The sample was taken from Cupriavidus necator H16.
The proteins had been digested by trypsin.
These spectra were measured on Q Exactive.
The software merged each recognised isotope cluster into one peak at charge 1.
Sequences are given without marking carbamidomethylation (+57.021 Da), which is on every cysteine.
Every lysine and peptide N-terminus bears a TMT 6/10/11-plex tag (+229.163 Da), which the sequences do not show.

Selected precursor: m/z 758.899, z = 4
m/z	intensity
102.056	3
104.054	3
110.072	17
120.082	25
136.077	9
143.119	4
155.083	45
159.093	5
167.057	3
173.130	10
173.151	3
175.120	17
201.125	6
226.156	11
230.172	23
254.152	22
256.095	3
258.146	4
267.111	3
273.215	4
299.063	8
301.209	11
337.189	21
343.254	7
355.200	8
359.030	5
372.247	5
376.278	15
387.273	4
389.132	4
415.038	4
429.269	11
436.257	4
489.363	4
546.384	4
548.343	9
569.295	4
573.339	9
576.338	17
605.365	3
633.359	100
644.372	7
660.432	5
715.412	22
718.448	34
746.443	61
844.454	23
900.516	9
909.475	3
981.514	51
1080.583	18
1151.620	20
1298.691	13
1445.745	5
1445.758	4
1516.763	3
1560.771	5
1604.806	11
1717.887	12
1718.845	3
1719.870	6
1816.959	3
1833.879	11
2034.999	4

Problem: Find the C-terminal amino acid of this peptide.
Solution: R (arginine).

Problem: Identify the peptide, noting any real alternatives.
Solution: {"AAGFGIPGVTVDGTDFFAVHEAAGEVIR": "99%"}

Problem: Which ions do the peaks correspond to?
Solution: 102.056: immonium E, 110.072: immonium H, 120.082: immonium F, 155.083: PG internal, 173.130: VT-CO internal, 175.120: y1, 201.125: VT internal, 230.172: cleaved tag, 254.152: PGV internal, 258.146: GVT internal, 267.111: HE internal, 273.215: a1, 301.209: b1, 355.200: PGVT internal, 372.247: b2, 387.273: y3, 389.132: DGTD internal, 429.269: b3, 548.343: a4, 569.295: PGVTVD internal, 573.339: y5, 576.338: b4, 605.365: a5, 633.359: b5, 644.372: y6, 715.412: y7, 718.448: a6, 746.443: b6, 844.454: y8, 900.516: b8, 981.514: y9, 1080.583: y10, 1151.620: y11, 1298.691: y12, 1445.758: y13, 1560.771: y14, 1718.845: y16, 1833.879: y17